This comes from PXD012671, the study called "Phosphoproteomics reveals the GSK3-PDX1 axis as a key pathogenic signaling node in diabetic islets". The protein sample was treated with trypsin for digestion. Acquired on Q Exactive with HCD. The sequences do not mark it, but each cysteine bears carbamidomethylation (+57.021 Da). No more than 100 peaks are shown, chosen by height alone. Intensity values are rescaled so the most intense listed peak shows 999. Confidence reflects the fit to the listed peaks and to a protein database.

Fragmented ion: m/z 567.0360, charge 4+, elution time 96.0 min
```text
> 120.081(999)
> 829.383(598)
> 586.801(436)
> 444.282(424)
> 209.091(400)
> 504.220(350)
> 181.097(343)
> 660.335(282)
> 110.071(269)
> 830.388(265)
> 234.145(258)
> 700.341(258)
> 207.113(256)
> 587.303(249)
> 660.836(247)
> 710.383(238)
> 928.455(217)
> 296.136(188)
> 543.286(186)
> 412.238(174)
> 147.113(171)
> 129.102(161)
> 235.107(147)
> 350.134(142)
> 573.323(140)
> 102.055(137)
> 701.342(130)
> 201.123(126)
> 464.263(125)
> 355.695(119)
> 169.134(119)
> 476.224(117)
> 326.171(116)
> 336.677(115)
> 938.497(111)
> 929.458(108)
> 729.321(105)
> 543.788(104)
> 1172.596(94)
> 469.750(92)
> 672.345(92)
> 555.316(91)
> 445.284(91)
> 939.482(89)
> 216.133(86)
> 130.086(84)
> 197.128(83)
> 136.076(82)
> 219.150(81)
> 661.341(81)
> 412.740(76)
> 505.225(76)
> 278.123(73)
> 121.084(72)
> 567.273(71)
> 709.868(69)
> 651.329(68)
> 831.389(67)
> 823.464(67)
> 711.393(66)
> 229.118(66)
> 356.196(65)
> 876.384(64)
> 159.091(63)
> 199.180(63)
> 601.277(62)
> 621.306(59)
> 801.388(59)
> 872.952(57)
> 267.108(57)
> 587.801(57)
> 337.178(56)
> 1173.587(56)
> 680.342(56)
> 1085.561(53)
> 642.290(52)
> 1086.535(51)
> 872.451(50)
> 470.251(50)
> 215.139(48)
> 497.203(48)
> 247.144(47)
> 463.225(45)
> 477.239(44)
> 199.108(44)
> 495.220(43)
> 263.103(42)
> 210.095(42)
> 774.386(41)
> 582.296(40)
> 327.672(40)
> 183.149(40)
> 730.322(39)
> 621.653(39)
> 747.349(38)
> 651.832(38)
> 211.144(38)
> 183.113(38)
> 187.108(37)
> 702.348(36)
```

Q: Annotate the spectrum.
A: 147.113 = y1 +K | 234.145 = y2 +S | 444.282 = y4 +PL | 573.323 = y5 +E | 710.383 = y6 +H | 355.695 = y6(2+) | 823.464 = y7 +L | 412.238 = y7(2+) | 938.497 = y8 +D | 469.750 = y8(2+) | 1085.561 = y9 +F | 543.286 = y9(2+) | 1172.596 = y10 +S | 586.801 = y10(2+) | 660.335 = y11(2+) +F | 709.868 = y12(2+) +V | 774.386 = y13(2+) +E | 872.451 = y15(2+) +PV | 651.329 = y17(3+) +AH | 680.342 = y18(3+) +S | 129.102 = y1-18 | 130.086 = y1-17 | 216.133 = y2-18 | 555.316 = y5-18 | 209.091 = b2-18 | 504.220 = b5-18 | 601.277 = b6-18 | 700.341 = b7-18 | 829.383 = b8-18 | 928.455 = b9-18 | 102.055 = a1 | 199.108 = a2 | 169.134 = PV-28 internal | 183.113 = LS-18 internal | 183.149 = PL-28 internal | 197.128 = PV internal | 201.123 = LS internal | 207.113 = FS-28 internal | 211.144 = PL internal | 219.150 = VF-28 internal | 229.118 = VE internal | 235.107 = FS internal | 247.144 = VF internal | 263.103 = FD internal | 267.108 = HE internal | 278.123 = SAH-18 internal | 296.136 = SAH internal | 326.171 = PVE internal | 350.134 = SFD internal | 495.220 = DLHE internal | 497.203 = FSFD internal | 110.071 = imm H | 120.081 = imm F | 121.084 = imm F M+1 | 210.095 = b2-18 M+1 | 356.196 = y6(2+) M+1 | 412.740 = y7(2+) M+1 | 445.284 = y4 M+1 | 470.251 = y8(2+) M+1 | 505.225 = b5-18 M+1 | 543.788 = y9(2+) M+1 | 587.303 = y10(2+) M+1 | 587.801 = y10(2+) M+2 | 660.836 = y11(2+) M+1 | 661.341 = y11(2+) M+2 | 701.342 = b7-18 M+1 | 702.348 = b7-18 M+2 | 830.388 = b8-18 M+1 | 831.389 = b8-18 M+2 | 872.952 = y15(2+) M+1 | 929.458 = b9-18 M+1

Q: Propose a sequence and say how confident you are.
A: EPSAHPVEVFSFDLHEPLSK 99%